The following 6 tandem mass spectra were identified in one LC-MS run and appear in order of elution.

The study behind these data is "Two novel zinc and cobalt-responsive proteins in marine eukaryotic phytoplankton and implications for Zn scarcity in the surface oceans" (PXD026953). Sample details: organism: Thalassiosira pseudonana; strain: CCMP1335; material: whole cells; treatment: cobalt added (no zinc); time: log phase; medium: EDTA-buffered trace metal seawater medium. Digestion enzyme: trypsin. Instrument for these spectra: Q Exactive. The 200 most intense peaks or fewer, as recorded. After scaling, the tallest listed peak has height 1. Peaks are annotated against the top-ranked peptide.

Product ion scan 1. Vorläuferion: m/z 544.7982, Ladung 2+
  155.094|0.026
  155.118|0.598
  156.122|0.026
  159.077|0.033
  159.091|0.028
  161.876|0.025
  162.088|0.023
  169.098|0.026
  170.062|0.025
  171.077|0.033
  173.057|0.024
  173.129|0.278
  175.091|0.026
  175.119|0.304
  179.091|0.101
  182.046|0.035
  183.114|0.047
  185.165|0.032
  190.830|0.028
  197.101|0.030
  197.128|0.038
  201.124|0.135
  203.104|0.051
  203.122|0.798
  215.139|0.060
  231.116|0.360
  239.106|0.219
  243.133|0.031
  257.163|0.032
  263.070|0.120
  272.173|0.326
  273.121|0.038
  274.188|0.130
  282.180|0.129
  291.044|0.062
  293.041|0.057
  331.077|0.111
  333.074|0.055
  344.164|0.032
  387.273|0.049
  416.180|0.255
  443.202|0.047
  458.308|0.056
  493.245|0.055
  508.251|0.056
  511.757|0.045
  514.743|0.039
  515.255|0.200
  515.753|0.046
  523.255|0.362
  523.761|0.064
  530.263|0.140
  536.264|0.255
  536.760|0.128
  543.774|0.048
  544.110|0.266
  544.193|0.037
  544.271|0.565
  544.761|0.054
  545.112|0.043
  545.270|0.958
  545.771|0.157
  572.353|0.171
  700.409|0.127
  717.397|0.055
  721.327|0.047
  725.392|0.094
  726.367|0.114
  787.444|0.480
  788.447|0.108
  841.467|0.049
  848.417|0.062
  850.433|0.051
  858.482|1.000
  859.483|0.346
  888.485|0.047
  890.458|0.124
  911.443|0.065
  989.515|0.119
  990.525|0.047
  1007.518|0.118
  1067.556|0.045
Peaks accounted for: y1 at 175.119, y2 at 274.188, y3 at 387.273, y4 at 458.308, y5 at 572.353, y6 at 700.409, y7 at 787.444, y8 at 858.482, y9 at 989.515, b2 at 231.116, y2-NH3 at 257.163, a2 at 203.122, int(AS) at 159.077, y7 isotope at 788.447, y8 isotope at 859.483, y9 isotope at 990.525
Candidate: VMASQNAIVR
Estimated probability: 99%

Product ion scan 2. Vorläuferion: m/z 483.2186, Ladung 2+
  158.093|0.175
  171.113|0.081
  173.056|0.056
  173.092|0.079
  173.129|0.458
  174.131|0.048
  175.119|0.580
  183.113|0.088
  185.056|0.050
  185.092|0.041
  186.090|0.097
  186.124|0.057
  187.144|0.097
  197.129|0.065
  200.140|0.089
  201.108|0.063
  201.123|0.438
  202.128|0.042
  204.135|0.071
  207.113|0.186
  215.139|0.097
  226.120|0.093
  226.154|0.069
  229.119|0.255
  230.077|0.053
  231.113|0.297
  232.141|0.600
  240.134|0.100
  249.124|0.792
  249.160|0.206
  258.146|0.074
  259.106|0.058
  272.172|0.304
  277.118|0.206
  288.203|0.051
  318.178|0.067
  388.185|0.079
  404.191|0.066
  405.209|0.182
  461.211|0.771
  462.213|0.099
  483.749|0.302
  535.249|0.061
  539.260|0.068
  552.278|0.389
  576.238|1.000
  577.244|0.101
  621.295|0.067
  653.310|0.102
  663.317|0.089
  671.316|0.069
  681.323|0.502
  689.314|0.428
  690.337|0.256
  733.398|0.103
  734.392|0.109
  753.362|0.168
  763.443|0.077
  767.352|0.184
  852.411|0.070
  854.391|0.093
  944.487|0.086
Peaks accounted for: y1 at 175.119, y2 at 232.141, y4 at 404.191, y5 at 461.211, y6 at 576.238, y7 at 689.314, b2 at 277.118, y1-NH3 at 158.093, y7-H2O at 671.316, b2-H2O at 259.106, a2 at 249.124, int(DG) at 173.056, int(LD-CO) at 201.123, int(LD) at 229.119, int(DGG) at 230.077, int(LD-CO) isotope at 202.128, y5 isotope at 462.213, y6 isotope at 577.244
Candidate: EFLDGGDGR
Estimated probability: 99%

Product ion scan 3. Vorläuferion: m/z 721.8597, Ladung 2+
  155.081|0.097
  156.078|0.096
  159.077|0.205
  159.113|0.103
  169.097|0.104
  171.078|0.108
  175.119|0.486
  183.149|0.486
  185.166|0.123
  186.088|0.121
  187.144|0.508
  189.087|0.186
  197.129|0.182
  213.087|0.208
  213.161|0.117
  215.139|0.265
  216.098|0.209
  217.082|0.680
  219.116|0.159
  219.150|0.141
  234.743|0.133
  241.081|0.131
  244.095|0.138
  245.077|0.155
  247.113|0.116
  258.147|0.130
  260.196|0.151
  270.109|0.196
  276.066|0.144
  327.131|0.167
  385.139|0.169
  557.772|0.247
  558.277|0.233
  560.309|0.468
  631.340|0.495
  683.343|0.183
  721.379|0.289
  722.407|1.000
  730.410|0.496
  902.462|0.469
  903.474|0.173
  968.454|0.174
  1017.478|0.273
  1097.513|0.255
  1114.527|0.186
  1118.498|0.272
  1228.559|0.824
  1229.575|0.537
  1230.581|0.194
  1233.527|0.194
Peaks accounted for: y2 at 260.196, y5 at 560.309, y6 at 631.340, y7 at 730.410, y9 at 902.462, y10 at 1017.478, y11 at 1114.527, y11++ at 557.772, y13 at 1228.559, b2 at 215.139, y11-NH3 at 1097.513, b2-H2O at 197.129, a2 at 187.144, int(GP) at 155.081, int(TG) at 159.077, int(PD) at 213.087, int(TGG) at 216.098, int(GPD) at 270.109, int(GGPD) at 327.131, y11++ isotope at 558.277
Candidate: ITGGPDGDVAGNELK
Estimated probability: 95%

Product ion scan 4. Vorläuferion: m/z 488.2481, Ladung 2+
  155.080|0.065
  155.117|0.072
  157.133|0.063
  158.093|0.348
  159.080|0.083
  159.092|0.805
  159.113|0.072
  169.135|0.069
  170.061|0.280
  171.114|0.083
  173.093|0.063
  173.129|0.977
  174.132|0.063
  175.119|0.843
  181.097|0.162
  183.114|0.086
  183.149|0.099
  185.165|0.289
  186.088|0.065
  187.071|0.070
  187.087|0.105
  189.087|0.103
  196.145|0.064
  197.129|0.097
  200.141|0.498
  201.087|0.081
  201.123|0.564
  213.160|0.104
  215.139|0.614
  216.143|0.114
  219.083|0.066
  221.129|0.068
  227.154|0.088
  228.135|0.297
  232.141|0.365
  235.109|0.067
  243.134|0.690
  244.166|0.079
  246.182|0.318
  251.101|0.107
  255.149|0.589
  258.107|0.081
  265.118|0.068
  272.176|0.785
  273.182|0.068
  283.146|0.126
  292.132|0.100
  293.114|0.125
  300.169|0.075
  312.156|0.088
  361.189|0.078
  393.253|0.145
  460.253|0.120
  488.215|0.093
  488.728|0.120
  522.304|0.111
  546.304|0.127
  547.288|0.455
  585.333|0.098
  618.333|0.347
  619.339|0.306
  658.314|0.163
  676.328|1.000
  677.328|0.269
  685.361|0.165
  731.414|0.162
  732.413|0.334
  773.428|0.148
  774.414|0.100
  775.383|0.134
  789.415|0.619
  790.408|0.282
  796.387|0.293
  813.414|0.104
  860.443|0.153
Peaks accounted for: y1 at 175.119, y2 at 232.141, y3 at 361.189, y4 at 460.253, y5 at 547.288, y6 at 676.328, y7 at 789.415, b2 at 300.169, y1-NH3 at 158.093, y6-H2O at 658.314, a2 at 272.176, imm(W) at 159.092, a2 isotope at 273.182, y6 isotope at 677.328
Candidate: WLESVEGR
Estimated probability: 99%

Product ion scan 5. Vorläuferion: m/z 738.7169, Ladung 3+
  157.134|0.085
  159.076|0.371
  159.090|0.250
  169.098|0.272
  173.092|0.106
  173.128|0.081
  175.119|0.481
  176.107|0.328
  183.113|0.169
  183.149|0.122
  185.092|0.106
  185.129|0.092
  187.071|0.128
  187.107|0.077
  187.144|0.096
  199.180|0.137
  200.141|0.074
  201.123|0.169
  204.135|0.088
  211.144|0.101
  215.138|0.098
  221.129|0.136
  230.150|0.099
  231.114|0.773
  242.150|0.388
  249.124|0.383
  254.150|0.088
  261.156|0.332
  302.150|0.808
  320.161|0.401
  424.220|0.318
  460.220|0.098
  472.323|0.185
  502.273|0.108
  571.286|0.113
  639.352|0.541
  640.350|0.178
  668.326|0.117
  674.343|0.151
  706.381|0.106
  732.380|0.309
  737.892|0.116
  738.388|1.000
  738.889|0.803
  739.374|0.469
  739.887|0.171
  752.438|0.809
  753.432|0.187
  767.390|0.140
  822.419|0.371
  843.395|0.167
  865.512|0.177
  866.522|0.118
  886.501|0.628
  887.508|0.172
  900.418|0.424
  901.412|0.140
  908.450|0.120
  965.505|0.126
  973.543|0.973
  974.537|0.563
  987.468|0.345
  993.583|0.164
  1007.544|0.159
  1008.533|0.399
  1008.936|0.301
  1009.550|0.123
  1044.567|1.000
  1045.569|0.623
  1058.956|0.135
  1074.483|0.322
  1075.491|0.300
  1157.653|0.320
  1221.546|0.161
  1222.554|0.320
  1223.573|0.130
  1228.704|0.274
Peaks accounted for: y2 at 204.135, y3 at 261.156, y4 at 424.220, y5 at 571.286, y8 at 843.395, y9 at 900.418, y10 at 987.468, y11 at 1074.483, y12 at 1221.546, b6 at 639.352, b7 at 752.438, b8 at 865.512, b9 at 993.583, b16++ at 822.419, y2-NH3 at 187.107, b6 isotope at 640.350, b8 isotope at 866.522, y11 isotope at 1075.491
Candidate: KNDAPIIIQFSSGGSQFYGGK
Estimated probability: 90%

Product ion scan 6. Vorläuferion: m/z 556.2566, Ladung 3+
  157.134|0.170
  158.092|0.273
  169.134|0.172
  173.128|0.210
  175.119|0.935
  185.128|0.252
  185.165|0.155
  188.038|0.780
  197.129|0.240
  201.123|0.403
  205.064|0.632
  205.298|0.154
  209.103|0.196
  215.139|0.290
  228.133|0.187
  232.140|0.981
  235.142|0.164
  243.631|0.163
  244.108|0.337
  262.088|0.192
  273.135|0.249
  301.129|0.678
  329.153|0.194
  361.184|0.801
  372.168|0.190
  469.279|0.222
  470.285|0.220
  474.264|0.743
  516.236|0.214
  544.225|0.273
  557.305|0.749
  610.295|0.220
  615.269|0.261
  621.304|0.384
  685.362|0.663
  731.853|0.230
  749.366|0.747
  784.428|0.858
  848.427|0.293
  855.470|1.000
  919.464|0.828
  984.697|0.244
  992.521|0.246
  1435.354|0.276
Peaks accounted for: y1 at 175.119, y2 at 232.140, y3 at 361.184, y4 at 474.264, y5 at 621.304, y6 at 749.366, y7 at 848.427, y8 at 919.464, y10++ at 610.295, y12++ at 731.853, b2 at 205.064, b3 at 262.088, y1-NH3 at 158.092, y5-CH4SO at 557.305, y6-CH4SO at 685.362, y7-CH4SO at 784.428, y8-CH4SO at 855.470, y9-CH4SO at 992.521, int(HA) at 209.103, int(VQ) at 228.133, int(GW) at 244.108, int(YH-CO) at 273.135, int(YH) at 301.129, int(YHA) at 372.168
Candidate: GM(ox)GWYHAVQM(ox)LEGR
Estimated probability: 99%